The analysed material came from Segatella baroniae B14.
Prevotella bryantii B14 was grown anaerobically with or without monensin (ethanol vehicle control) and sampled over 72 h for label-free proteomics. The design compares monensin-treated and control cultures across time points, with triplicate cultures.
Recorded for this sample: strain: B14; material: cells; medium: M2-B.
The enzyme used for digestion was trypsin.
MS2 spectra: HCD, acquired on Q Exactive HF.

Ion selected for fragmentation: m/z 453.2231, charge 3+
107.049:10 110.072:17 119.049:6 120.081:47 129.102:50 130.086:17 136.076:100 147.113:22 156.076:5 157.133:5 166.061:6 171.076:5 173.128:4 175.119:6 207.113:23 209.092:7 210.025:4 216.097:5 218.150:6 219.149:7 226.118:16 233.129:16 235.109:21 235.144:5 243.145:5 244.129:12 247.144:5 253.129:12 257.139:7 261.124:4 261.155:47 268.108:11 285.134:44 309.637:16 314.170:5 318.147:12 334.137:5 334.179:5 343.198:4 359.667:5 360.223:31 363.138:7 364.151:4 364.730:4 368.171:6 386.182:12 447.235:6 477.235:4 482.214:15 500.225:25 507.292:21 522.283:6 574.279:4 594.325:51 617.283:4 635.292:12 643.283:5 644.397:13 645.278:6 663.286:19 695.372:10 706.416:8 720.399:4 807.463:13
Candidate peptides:
1) FHTNYTSFVNK	0.99
Modifications: none | Formula: C63H88N16O18 | Theoretical neutral mass: 1356.6463 Da | Matched intensity: 72% | Cleavages seen: 9 of 10 | From protein: Putative response regulator (PBR_0118, D8DXT5) | Residues whose order the peaks leave open: F1-H2
Fragment matches: 110.072 -> imm H; 120.081 -> imm F; 129.102 -> y1-H2O+; 130.086 -> y1-NH3+; 136.076 -> imm Y; 147.113 -> y1+; 207.113 -> int(SF-CO); 216.097 -> int(TN); 219.149 -> int(FV-CO); 235.109 -> int(SF); 243.145 -> y2-H2O+; 244.129 -> y2-NH3+; 247.144 -> int(FV); 257.139 -> a2+; 261.155 -> y2+; 285.134 -> b2+; 334.179 -> int(SFV); 343.198 -> y3-NH3+; 360.223 -> y3+; 368.171 -> b3-H2O+; 386.182 -> b3+; 482.214 -> b4-H2O+; 500.225 -> b4+; 507.292 -> y4+; 594.325 -> y5+; 635.292 -> a5+; 645.278 -> b5-H2O+; 663.286 -> b5+; 695.372 -> y6+